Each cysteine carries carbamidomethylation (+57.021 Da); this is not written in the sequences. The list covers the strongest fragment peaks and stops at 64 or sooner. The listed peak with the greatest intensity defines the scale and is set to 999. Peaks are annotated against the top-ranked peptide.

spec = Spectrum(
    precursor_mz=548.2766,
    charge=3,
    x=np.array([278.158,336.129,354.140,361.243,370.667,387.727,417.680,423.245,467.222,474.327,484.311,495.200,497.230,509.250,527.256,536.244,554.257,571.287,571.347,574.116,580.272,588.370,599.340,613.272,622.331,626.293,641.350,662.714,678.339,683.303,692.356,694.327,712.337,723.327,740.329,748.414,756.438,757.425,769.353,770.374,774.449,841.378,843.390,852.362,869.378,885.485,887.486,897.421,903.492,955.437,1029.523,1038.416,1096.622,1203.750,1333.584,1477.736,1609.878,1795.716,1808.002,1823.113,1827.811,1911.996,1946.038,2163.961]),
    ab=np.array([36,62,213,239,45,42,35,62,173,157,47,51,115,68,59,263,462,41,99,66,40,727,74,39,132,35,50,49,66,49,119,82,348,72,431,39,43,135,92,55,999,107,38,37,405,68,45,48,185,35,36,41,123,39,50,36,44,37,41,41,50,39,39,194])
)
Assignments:
336.129  b3-H2O
354.140  b3
361.243  y3
370.667  b6(2+)
387.727  y6(2+)
467.222  b4
474.327  y4
536.244  b5-H2O
554.257  b5
571.347  y5-NH3
588.370  y5
712.337  a6
740.329  b6
756.438  y6-H2O
757.425  y6-NH3
774.449  y6
841.378  a7
869.378  b7
885.485  y7-H2O
903.492  y7
Proposed sequence: TDHLSWEWNLTIK
Chance of being right: 99%
Elemental formula: C76H111N19O22
Monoisotopic mass: 1641.8151 Da
Precursor error: -4.3 ppm
Intensity explained: 67%
Organism: Mus musculus
Measured neutral mass: 1641.808 Da

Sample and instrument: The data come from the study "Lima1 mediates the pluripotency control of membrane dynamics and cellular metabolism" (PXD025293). Source species: Mus musculus. Recorded for this sample: treatment: proximity-dependent biotinylation of Lima1 interactors; extract: anti-biotin antibody enrichment of biotinylated peptides. Protein digestion was performed with trypsin. Analysis was carried out on timsTOF Pro. Charge deconvolution was applied to those fragments whose charge was readable.